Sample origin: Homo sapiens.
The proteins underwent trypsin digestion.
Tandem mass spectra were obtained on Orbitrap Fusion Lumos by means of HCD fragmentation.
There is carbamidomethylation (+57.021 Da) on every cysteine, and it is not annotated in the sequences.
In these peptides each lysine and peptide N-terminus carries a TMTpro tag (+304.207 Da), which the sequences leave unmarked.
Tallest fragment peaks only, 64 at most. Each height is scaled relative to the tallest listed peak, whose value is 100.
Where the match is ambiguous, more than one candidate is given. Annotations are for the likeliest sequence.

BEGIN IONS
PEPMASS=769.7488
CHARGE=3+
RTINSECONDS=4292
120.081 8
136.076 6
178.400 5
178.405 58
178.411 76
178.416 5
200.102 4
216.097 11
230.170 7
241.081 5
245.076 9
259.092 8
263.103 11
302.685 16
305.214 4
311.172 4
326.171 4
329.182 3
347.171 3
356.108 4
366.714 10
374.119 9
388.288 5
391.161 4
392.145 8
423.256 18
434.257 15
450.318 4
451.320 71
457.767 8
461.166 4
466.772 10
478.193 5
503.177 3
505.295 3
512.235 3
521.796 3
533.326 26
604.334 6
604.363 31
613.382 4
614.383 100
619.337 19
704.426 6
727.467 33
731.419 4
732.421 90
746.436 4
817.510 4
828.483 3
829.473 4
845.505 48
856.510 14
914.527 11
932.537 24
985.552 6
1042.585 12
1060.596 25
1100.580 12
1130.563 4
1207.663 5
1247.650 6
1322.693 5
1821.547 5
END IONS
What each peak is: {"F immonium": 120.081, "Y immonium": 136.076, "AQ internal": 200.102, "SQ internal": 216.097, "EE-H2O internal": 241.081, "DE internal": 245.076, "EE internal": 259.092, "FD internal": 263.103, "intact tag": 305.214, "QLS-H2O internal": 311.172, "QLS internal": 329.182, "DEE-H2O internal": 356.108, "DEE internal": 374.119, "QFD internal": 391.161, "FDE internal": 392.145, "b1": 434.257, "y1": 451.320, "SQFD internal": 478.193, "b2": 533.326, "b3": 604.363, "y2": 614.383, "a4": 704.426, "y3": 727.467, "b4": 732.421, "a5": 817.510, "b5-NH3": 828.483, "b5": 845.505, "y4": 856.510, "b6-H2O": 914.527, "b6": 932.537, "y5": 985.552, "b7-H2O": 1042.585, "b7": 1060.596, "y6": 1100.580, "b8": 1207.663, "y7": 1247.650, "b9": 1322.693}
Sequence: EVAQLSQFDEELYK (almost certain)
Modifications: only the fixed ones; Formula: C92[13C]14H165N19[15N]4O33; Calculated monoisotopic mass: 2306.2291 Da; Precursor mass error: -2.0 ppm; Cleavages seen: 13 of 13; Species: Homo sapiens; Measured neutral mass: 2306.225 Da; Specificity: one end was not made by the enzyme; Order not fixed by the main ion series: none